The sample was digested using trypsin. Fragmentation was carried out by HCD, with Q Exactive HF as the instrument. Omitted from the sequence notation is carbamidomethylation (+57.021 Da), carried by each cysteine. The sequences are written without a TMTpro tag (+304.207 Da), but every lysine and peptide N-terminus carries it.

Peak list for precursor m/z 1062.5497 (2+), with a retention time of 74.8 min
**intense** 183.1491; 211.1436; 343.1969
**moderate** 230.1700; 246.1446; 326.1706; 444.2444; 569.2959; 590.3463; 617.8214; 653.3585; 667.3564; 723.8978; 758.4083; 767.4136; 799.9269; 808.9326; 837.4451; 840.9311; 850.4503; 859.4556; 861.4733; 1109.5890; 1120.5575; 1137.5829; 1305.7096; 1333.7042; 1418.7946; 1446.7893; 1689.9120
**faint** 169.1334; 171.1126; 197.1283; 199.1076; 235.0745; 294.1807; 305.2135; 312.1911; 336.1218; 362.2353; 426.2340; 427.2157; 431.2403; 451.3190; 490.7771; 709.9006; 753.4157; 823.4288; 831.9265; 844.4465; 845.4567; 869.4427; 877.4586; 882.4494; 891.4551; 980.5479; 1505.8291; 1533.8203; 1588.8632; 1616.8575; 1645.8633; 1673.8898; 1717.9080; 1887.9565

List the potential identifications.
GIDRDFEPVLSM(ox)TPLN
Conf.: confident
Competing matches: none close

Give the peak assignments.
246.1446 -> y2; 343.1969 -> y3; 444.2444 -> y4; 362.2353 -> b1; 590.3463 -> b3; 861.4733 -> b5; 1137.5829 -> b7; 617.8214 -> b8++; 1333.7042 -> b9; 667.3564 -> b9++; 1446.7893 -> b10; 723.8978 -> b10++; 1533.8203 -> b11; 767.4136 -> b11++; 840.9311 -> b12++; 891.4551 -> b13++; 326.1706 -> y3-NH3; 426.2340 -> y4-H2O; 427.2157 -> y4-NH3; 844.4465 -> b5-NH3; 1120.5575 -> b7-NH3; 758.4083 -> b11-H2O++; 1616.8575 -> b12-CH4SO; 831.9265 -> b12-H2O++; 1717.9080 -> b13-CH4SO; 882.4494 -> b13-H2O++; 1109.5890 -> a7; 1305.7096 -> a9; 1418.7946 -> a10; 1505.8291 -> a11; 169.1334 -> internal-PV-CO; 171.1126 -> internal-TP-CO; 183.1491 -> internal-PL-CO; 197.1283 -> internal-PV; 199.1076 -> internal-TP; 211.1436 -> internal-PL; 235.0745 -> internal-SM(ox); 294.1807 -> internal-TPL-H2O; 312.1911 -> internal-TPL; 336.1218 -> internal-SM(ox)T; 305.2135 -> cleaved tag